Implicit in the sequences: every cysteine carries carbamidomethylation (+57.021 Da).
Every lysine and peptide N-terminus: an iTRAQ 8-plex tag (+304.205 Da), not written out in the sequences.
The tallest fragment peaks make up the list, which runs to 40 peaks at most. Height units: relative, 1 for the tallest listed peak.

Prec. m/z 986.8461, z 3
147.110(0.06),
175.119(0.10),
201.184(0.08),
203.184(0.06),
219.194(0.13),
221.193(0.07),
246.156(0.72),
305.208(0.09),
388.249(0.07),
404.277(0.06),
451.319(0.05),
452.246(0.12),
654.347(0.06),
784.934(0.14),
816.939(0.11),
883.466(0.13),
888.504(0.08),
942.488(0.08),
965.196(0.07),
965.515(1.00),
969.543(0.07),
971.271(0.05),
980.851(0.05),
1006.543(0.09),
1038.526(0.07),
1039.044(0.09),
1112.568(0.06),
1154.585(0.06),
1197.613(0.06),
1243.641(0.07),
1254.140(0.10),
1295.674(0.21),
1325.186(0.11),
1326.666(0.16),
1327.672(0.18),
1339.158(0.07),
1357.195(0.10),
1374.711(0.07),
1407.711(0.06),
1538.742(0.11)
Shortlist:
#1 M[+15.9949]LSTQAAQRIPDQSLDFVYIDAR, probability 90%
Monoisotopic mass: 2957.5224 Da | Error: -2.0 ppm | Matched intensity: 61% | Bonds covered: 8 of 22 | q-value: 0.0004 | Protein: Methyltransferase (PTTT1_LOCUS54342, A0A8J9SJD4) | Observed mass: 2957.516 Da | Order not fixed by the main ion series: S3-R9, P11-D12, Q13-D16, F17-D21
Assignments:
ion	m/z
y1	175.12
y2	246.16
b1	452.25
b9++	654.35
b12++	816.94
y7	883.47
b6-CH4SO	888.50
p-CH4SO+++	965.52
p-H2O+++	980.85
b16++	1038.53
y21++	1197.61
y22++	1254.14
y11	1326.67
y11 isotope	1327.67
b21++	1357.20
y13	1538.74

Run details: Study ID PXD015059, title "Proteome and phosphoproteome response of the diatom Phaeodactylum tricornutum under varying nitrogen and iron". Taxonomy: Phaeodactylum tricornutum. Recorded for this sample: material: cells. Digestion protease: trypsin. The data come from LTQ Orbitrap Velos.